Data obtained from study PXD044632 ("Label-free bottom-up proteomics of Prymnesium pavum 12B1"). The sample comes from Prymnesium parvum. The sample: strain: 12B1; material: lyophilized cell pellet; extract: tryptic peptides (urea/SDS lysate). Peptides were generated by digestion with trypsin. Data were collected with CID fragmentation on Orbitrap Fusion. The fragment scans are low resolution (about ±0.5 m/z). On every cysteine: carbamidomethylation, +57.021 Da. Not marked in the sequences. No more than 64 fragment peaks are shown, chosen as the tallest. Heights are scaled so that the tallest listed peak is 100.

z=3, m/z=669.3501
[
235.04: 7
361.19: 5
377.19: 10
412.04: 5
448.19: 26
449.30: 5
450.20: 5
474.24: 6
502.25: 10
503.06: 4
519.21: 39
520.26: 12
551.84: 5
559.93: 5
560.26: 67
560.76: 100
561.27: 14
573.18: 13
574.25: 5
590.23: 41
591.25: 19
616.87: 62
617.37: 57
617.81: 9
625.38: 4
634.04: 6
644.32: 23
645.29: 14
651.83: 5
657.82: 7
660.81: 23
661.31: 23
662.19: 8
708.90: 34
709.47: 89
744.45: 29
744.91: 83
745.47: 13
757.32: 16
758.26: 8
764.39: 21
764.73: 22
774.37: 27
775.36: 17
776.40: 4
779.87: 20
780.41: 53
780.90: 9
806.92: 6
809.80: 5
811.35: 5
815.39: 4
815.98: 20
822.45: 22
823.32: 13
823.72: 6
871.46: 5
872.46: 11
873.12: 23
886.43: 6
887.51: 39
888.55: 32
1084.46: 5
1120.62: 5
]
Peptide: DFNAAAAILPTVPHGELNR
How sure: confident
Elemental formula: C89H140N26O27
Theoretical neutral mass: 2005.0381 Da
Error: -4.8 ppm
Explained intensity: 57%
Peak identities: 822.45 y7, 560.76 y10++ +PTV, 616.87 y11++ +L, 708.90 y13++ +AI, 744.91 y14++ +A, 780.41 y15++ +A, 815.39 y16++ +A, 872.46 y17++ +N, 377.19 b3 +DFN, 448.19 b4 +A, 519.21 b5 +A, 590.23 b6 +A, 661.31 b7 +A, 774.37 b8 +I, 887.51 b9 +L, 502.25 b5-NH3, 573.18 b6-NH3, 644.32 b7-NH3, 757.32 b8-NH3, 235.04 a2, 449.30 b4 M+1, 503.06 b5-NH3 M+1, 520.26 b5 M+1, 574.25 b6-NH3 M+1, 591.25 b6 M+1, 662.19 b7 M+1, 758.26 b8-NH3 M+1, 775.36 b8 M+1, 823.32 y7 M+1